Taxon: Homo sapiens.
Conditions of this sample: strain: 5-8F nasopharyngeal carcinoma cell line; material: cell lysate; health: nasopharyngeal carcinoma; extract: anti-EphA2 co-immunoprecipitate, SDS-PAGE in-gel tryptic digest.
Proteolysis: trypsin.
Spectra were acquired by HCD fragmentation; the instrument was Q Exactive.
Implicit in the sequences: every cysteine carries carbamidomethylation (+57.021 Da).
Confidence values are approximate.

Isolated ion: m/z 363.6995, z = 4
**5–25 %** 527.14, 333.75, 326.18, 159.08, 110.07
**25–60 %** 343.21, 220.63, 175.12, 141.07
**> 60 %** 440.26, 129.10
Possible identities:
1. KKDPPLSITHCR, 85%
Formula: C62H106N20O18S | Precursor mass error: -1.8 ppm | Matched intensity: 65% | Bond coverage: 3 of 11 | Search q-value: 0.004 | From protein: Protein turtle homolog B (IGSF9B, Q9UPX0) | Position in protein: 759-770 | Protein's organism: Homo sapiens | Measured neutral mass: 1450.769 Da | Order not shown by the fragments: D3-I8, T9-C11
Interpreted peaks: H immonium at 110.07, b(2)(2+) at 129.10, y(1) at 175.12, b(8)(2+) at 440.26